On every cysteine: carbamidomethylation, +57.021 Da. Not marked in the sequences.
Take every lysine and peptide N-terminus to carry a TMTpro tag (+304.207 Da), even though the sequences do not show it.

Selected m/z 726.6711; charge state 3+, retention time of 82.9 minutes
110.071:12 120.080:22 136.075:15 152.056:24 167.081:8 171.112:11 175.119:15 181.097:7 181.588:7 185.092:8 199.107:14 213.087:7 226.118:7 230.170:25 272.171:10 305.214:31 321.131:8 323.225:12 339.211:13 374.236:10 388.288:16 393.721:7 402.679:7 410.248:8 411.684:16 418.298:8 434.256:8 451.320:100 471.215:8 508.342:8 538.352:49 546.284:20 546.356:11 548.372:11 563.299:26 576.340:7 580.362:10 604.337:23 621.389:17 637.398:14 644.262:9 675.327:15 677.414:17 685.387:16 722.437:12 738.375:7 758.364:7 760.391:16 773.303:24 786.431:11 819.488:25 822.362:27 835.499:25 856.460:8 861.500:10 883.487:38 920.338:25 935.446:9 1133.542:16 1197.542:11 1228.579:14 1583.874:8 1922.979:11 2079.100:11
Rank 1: S[Phospho]GDEM[Oxidation]IFDPTM[Oxidation]SK
Estimated confidence: 0.99
Elemental formula: C77[13C]14H147N16[15N]4O34PS2
Error: -0.2 ppm
Explained intensity: 46%
Cleavages seen: 8 of 12
Protein: Eukaryotic translation initiation factor 2 subunit 2 (Eif2s2, Q99L45)
Position in protein: 2-14
Order not fixed by the main ion series: S1-D3, I6-D8
Fragment annotation: 451.320 [y1], 538.352 [y2], 883.487 [y5], 305.214 [tag ion], 822.362 [b5-H3PO4], 819.488 [y5-CH4SO], 920.338 [b5], 773.303 [b4], 120.080 [immonium F], 546.284 [b3-H3PO4], 621.389 [y3-CH4SO], 685.387 [y3], 675.327 [b4-H3PO4], 722.437 [y4-CH4SO], 786.431 [y4], 1197.542 [b8-H3PO4], 935.446 [b6-H3PO4], 644.262 [b3], 393.721 [y4^2+]

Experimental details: In terms of species, the sample is from Mus musculus. Sample conditions: material: chondrocytes; extract: phosphopeptide enriched (Fe-NTA); fraction: 05. Digest: trypsin. Measurements were performed with Orbitrap Fusion Lumos as the instrument.